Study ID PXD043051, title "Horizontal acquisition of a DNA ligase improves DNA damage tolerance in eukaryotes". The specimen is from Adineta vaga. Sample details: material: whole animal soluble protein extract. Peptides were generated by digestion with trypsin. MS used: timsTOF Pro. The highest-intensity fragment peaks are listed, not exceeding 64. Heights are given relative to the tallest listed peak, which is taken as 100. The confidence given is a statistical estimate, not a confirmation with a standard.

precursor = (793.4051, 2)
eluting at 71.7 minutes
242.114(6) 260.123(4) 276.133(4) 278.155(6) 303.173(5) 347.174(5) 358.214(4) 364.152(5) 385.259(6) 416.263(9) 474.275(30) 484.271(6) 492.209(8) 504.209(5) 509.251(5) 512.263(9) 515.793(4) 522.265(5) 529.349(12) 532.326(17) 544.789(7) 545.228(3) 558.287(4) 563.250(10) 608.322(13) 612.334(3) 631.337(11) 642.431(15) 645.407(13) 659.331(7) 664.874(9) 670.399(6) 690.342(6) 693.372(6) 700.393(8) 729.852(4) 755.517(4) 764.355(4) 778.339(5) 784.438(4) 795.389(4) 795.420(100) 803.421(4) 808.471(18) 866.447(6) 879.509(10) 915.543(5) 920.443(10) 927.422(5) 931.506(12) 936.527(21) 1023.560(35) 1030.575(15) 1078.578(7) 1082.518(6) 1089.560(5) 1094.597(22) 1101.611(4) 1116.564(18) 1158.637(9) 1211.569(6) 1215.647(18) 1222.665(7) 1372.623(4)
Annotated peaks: 385.259 -> y3 +RPL, 532.326 -> y4 +F, 645.407 -> y5 +I, 808.471 -> y6 +Y, 879.509 -> y7 +A, 936.527 -> y8 +G, 1023.560 -> y9 +S, 1094.597 -> y10 +A, 1222.665 -> y11 +Q, 364.152 -> b3 +SEF, 492.209 -> b4 +Q, 563.250 -> b5 +A, 778.339 -> b8 +SGA, 545.228 -> b5-H2O, 347.174 -> internal-FQA
Best hit: SEFQASGAYIFRPL
Estimated probability: 0.50
Alternatives: SEFQASGAYIFRPI (confidence 0.50)
I/L variants: identical fragment masses.